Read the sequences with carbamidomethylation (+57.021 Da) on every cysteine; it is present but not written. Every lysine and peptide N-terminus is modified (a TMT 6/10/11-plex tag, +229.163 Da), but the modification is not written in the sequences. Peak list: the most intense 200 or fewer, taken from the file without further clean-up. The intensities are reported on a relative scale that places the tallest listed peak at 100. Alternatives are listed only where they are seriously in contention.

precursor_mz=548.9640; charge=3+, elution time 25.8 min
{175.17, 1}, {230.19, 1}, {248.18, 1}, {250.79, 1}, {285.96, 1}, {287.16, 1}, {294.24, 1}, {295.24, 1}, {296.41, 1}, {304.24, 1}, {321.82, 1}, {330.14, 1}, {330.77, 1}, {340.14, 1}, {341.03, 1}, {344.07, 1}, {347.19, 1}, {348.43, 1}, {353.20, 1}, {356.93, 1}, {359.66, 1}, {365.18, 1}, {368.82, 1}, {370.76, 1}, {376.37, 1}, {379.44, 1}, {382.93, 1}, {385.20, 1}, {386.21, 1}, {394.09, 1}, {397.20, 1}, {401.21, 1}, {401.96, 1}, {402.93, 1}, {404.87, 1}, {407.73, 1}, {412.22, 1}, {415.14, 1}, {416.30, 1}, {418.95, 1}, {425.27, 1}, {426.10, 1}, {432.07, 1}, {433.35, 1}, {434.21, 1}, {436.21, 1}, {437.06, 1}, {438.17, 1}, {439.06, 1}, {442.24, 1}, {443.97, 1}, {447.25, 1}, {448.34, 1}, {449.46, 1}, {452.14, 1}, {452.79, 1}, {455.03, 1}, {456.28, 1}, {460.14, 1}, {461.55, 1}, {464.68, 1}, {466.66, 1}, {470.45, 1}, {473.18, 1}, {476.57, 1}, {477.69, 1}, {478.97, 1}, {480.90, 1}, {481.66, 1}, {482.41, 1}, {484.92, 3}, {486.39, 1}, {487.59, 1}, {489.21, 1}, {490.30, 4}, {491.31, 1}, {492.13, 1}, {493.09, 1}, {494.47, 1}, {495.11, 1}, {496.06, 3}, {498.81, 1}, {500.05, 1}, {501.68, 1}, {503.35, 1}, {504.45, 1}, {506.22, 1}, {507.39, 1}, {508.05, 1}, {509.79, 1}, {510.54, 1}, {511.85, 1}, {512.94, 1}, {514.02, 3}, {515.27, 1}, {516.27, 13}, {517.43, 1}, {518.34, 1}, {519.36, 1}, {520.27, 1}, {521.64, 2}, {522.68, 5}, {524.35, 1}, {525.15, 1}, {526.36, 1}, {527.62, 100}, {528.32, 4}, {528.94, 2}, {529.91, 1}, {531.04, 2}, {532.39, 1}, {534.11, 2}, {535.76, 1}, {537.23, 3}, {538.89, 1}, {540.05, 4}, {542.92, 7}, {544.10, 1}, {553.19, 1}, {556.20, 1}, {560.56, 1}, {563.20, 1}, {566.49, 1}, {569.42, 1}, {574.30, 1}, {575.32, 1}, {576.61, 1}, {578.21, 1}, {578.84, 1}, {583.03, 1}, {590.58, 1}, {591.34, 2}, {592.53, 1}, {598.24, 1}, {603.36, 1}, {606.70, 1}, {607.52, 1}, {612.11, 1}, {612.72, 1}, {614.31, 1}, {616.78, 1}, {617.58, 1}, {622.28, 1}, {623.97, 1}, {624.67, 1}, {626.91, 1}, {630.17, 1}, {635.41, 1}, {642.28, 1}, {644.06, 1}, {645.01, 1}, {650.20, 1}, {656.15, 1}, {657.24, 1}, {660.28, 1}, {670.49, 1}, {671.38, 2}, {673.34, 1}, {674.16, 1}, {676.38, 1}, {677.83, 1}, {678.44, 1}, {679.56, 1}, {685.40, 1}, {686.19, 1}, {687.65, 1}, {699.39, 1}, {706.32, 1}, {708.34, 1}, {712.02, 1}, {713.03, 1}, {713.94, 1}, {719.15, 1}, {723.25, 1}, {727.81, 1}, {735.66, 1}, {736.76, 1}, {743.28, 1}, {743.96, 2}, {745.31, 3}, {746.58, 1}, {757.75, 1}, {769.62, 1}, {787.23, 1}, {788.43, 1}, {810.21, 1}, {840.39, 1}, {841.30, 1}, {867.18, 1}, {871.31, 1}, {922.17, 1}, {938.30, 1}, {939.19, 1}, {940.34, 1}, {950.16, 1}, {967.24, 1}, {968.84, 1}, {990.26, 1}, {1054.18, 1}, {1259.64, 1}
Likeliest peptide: RPSSM(ox)YSTGGK (almost certain, 99%)
Modified residues: oxidation on M5
Formula: C64[13C]8H119N17[15N]2O22S
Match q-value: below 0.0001
Source protein: Tripartite motif-containing protein 3 (Trim3, Q9R1R2)
Residues: 452-462
Protein's organism: Mus musculus
Residues the ladder does not order: R1-S7, G9-K11
Assignments: 490.30 y_3+, 491.31 y_3+ 13C, 527.62 b_7++, 542.92 p-H2O+++, 591.34 y_4+, 592.53 y_4+ 13C

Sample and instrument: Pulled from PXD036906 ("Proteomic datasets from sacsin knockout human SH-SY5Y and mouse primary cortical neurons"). Source organism: Mus musculus. For digestion, trypsin was used. Fragmentation method: CID. Fragments were measured at unit resolution, so match them within 0.5 m/z.